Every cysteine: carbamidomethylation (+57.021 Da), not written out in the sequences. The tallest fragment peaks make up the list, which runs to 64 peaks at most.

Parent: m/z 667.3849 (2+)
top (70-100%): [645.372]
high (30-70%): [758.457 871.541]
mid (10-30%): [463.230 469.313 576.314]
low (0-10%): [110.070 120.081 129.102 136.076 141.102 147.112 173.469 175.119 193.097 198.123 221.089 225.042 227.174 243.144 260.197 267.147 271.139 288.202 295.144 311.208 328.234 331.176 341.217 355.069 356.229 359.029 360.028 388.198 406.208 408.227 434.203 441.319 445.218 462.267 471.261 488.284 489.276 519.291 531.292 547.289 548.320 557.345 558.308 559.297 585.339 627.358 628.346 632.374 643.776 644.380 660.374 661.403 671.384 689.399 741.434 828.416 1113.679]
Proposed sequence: GYK(+114.04)LLPPYLR 0.99
PTMs: a diglycine remnant of ubiquitin on K3
Elemental formula: C64H100N16O15
Precursor error: -0.1 ppm
Bond coverage: 7 of 9
Residues whose order the peaks leave open: G1-Y2, P7-Y8
Ion assignments: 645.372 is y5, 871.541 is y7, 758.457 is y6, 463.230 is b3, 576.314 is b4, 469.313 is int K(+114.04)LL, 548.320 is y4, 689.399 is b5, 628.346 is y5-NH3, 531.292 is y4-NH3, 1113.679 is y8, 356.229 is int K(+114.04)L, 193.097 is a2, 175.119 is y1, 445.218 is b3-H2O, 406.208 is int YK(+114.04), 328.234 is int K(+114.04)L-CO, 136.076 is imm Y, 671.384 is b5-H2O, 558.308 is b4-H2O, 632.374 is int YK(+114.04)LL, 661.403 is a5, 519.291 is int YK(+114.04)L, 557.345 is y8(2+), 741.434 is y6-NH3, 288.202 is y2, 471.261 is int LPPY, 227.174 is int LL, 221.089 is b2

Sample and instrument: Material from Mus musculus was analysed. The sample: material: liver tissue; health: hepatocellular carcinoma. The peptides come from proteins digested with trypsin. Instrument and fragmentation method: Orbitrap Fusion, HCD.